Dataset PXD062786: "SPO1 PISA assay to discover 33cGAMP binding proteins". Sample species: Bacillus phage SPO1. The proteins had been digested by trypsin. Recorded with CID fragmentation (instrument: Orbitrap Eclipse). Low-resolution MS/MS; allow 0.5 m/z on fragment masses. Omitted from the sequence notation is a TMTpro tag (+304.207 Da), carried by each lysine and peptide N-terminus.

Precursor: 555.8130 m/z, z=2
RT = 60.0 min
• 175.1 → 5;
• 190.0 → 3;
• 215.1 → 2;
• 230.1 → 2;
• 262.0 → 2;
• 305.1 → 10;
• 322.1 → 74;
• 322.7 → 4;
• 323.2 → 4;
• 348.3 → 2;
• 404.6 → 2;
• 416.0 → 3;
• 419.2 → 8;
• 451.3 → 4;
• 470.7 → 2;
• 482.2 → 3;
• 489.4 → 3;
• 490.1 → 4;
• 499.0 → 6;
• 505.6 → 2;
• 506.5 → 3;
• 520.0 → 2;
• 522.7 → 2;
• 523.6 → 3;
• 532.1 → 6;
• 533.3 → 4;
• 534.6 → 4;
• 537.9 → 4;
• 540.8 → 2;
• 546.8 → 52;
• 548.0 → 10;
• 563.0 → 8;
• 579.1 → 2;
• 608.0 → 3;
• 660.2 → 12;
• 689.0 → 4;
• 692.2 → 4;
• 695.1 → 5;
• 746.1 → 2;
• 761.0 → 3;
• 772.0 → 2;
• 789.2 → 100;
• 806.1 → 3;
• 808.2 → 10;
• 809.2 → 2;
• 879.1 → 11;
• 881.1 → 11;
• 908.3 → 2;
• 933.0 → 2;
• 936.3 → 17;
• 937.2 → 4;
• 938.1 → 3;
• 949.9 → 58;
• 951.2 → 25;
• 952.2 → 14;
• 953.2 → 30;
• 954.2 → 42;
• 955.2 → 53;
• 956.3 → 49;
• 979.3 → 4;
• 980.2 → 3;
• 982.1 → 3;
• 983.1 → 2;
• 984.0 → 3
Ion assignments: 175.1: y1, 416.0: y4, 419.2: b1, 520.0: a2, 546.8: precursor-H2O++, 563.0: y5, 692.2: y6, 695.1: b3, 808.2: b4, 809.2: b4 isotope, 879.1: b5, 908.3: a6, 936.3: b6, 937.2: b6 isotope
Ranking:
#1 NEFLAGR (0.90)
Modified residues: only the fixed ones | Chemical formula: C43[13C]7H80N12[15N]2O14 | Calculated mass: 1109.6154 Da | Precursor error: -3.6 ppm | Explained intensity: 18% | Bond coverage: 6 of 6